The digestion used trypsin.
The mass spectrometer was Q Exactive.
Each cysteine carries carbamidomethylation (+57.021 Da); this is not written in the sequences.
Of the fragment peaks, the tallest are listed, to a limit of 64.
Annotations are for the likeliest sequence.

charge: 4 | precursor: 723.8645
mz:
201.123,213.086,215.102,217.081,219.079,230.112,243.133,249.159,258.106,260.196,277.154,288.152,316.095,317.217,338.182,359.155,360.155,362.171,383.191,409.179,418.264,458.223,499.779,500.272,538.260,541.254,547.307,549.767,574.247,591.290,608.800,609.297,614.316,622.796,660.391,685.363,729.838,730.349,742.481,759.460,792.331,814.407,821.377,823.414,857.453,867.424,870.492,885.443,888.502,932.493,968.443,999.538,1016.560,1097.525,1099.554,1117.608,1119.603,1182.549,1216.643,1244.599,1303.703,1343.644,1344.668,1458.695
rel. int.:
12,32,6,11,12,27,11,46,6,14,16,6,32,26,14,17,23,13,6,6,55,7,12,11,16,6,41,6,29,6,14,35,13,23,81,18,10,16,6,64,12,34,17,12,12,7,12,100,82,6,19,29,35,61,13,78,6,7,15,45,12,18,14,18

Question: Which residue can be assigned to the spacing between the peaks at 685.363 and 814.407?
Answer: The step is 129.044; glutamate (E) has residue mass 129.043 and matches it.

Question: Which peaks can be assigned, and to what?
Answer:
y2	260.196
y3	317.217
y4	418.264
y5	547.307
y6	660.391
y7	759.460
y8	888.502
y9	1016.560
y10	1117.608
y12	1303.703
b2	277.154
b6	685.363
b7	814.407
b8	885.443
b10	1097.525
b11	1244.599
b11++	622.796
b13	1458.695
y4-NH3++	201.123
y8-H2O	870.492
y9-NH3	999.538
y9-H2O++	499.779
y9-NH3++	500.272
b8-H2O	867.424
a2	249.159
a8	857.453
internal PD	213.086
internal VD	215.102
internal MS	219.079
internal TQ	230.112
internal LE	243.133
internal QE	258.106
internal SVT	288.152
internal SIH	338.182
internal TQE	359.155
internal PDF	360.155
internal DFV	362.171
internal HAEA	409.179
internal VTQE	458.223
internal PDFVD	574.247

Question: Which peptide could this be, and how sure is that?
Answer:
1. YLSIHAEAPDFVDMSVTQEVLETGIK | secure